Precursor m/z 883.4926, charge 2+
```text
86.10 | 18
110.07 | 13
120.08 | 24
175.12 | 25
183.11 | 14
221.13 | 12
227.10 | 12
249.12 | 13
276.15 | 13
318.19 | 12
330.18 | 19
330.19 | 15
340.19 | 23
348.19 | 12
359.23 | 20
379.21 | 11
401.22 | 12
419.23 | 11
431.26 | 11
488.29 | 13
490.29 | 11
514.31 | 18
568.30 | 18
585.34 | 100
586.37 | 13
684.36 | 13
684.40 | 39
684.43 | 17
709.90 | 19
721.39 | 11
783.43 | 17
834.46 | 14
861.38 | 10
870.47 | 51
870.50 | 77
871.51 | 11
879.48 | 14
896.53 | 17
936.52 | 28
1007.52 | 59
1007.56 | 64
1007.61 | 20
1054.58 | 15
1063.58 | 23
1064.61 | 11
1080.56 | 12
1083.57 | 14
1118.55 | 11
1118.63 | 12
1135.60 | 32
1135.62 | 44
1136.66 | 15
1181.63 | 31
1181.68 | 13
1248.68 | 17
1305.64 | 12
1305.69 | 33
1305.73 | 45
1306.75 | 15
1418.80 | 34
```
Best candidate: VTFLGLQHWVPELAR
Posterior probability: 99%
Modified residues: none
Molecular formula: C84H128N22O20
Theoretical neutral mass: 1764.9675 Da
Explained intensity: 47%
Backbone bonds with an ion: 11 of 14
From protein: Lactadherin (MFGE8, Q08431)
Location: 93-107
Organism: Homo sapiens
Order taken from the database: V1-T2, E12-A14
Interpreted peaks:
| m/z | ion |
|---|---|
| 86.10 | Imm-L/I |
| 120.08 | Imm-F |
| 175.12 | y1 |
| 183.11 | b2-H2O |
| 330.18 | b3-H2O |
| 340.19 | PEL internal |
| 348.19 | b3 |
| 379.21 | LQH internal |
| 488.29 | y4 |
| 568.30 | y9++ |
| 585.34 | y5 |
| 684.40 | y6 |
| 709.90 | y12++ |
| 783.43 | y13++ |
| 870.47 | y7 |
| 879.48 | b8-NH3 |
| 1007.56 | y8 |
| 1135.60 | y9 |
| 1181.63 | b10 |
| 1248.68 | y10 |
| 1305.69 | y11 |
| 1418.80 | y12 |

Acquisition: Species of origin: Homo sapiens. Shotgun proteome profiling of a human induced pluripotent stem cell line using a long monolithic silica C18 column without prefractionation. Replicate injections were measured to build a protein database; no experimental comparison is designed. Experimental condition: material: induced pluripotent stem cells; strain: 32R1-P32. Protein cleavage by trypsin. MS used: TripleTOF 5600.